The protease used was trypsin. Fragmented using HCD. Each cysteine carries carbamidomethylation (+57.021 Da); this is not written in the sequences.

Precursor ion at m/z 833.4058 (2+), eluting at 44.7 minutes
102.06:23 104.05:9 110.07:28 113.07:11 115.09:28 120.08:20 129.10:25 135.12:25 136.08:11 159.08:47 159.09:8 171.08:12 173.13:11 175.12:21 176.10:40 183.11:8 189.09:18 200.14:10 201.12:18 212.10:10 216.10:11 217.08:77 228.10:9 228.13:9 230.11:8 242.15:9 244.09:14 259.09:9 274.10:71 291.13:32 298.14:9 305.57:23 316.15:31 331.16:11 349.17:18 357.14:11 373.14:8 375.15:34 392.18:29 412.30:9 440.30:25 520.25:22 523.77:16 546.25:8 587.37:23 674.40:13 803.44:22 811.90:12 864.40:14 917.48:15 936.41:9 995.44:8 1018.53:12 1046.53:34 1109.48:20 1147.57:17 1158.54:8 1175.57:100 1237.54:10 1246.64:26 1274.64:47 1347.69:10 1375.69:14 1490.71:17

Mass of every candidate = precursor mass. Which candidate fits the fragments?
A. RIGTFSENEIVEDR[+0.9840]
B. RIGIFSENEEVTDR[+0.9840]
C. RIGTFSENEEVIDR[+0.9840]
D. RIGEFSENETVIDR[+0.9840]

RIGIFSENEEVTDR[+0.9840] (B).

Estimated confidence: fairly high
Peak assignments: imm. E = 102.06; imm. F = 120.08; y1-17 = 159.08; int(VT-28) = 173.13; y1 = 176.10; int(VT-18) = 183.11; int(SE-28) = 189.09; int(VT) = 201.12; int(EN-28) = 216.10; int(SE) = 217.08; int(EN) = 244.09; int(EE) = 259.09; y2-17 = 274.10; y2 = 291.13; int(VTD-18) = 298.14; int(VTD) = 316.15; int(ENE) = 373.14; y3-17 = 375.15; y3 = 392.18; a4 = 412.30; b4 = 440.30; b9^2 = 523.77; b5 = 587.37; b6 = 674.40; b7 = 803.44; b8 = 917.48; a9 = 1018.53; b9 = 1046.53; a10 = 1147.57; b10-17 = 1158.54; b10 = 1175.57; a11 = 1246.64; b11 = 1274.64; a12 = 1347.69; b12 = 1375.69; b13 = 1490.71